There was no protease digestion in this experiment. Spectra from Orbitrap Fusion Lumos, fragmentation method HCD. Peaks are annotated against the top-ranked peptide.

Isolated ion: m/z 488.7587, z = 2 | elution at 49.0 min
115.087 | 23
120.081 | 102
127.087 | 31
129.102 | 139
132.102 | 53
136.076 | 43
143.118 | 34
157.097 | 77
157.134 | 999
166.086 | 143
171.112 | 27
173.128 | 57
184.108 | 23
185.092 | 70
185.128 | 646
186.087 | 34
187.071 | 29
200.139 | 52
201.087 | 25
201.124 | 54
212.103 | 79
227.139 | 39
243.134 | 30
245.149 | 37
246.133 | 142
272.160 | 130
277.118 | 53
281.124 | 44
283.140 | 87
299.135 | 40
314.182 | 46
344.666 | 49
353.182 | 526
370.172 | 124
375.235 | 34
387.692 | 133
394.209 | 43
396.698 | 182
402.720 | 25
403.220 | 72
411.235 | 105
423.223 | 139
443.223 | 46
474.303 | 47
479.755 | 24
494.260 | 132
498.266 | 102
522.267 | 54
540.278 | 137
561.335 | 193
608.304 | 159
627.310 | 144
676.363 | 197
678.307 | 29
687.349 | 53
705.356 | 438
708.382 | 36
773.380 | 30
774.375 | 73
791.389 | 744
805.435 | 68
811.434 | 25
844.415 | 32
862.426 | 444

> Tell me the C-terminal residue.
It is phenylalanine (F).

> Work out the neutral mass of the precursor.
975.503 Da. Working: subtract the proton mass 1.00728 from the m/z, then multiply by 2.

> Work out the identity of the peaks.
a2+	157.134
b2+	185.128
y6++	353.182
y6+	705.356
y7++	396.698
y5+	608.304
y1+	166.086
y3+	423.223
int. PNAKE	540.278
y7-H2O++	387.692
y4+	494.260
b3+	272.160
int. SPNA	370.172
int. PNAK	411.235
imm(F)	120.081
int. PNA	283.140
int. PN	212.103
int. SP-CO	157.097
y7-H2O+	774.375
int. SP	185.092
int. LS-CO	173.128
int. LS	201.124
y2-H2O+	277.118
y6-H2O+	687.349
int. AK	200.139
y6-NH3++	344.666
int. NAK	314.182
int. NAKE	443.223
int. SPN-H2O	281.124
int. SPN	299.135
int. NA	186.087
b8+	811.434
precursor-H2O++	479.755
int. PN-CO	184.108

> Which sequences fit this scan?
- ALSPNAKEF - confident, 99%
Likely interfering peptide: LADDSVRSL, 2+, precursor 488.26. Ions: y1+ 132.102, y3+ 375.235, y4+ 474.303, y5+ 561.335, y6+ 676.363, y7+ 791.389, b8+ 844.415, y8+ 862.426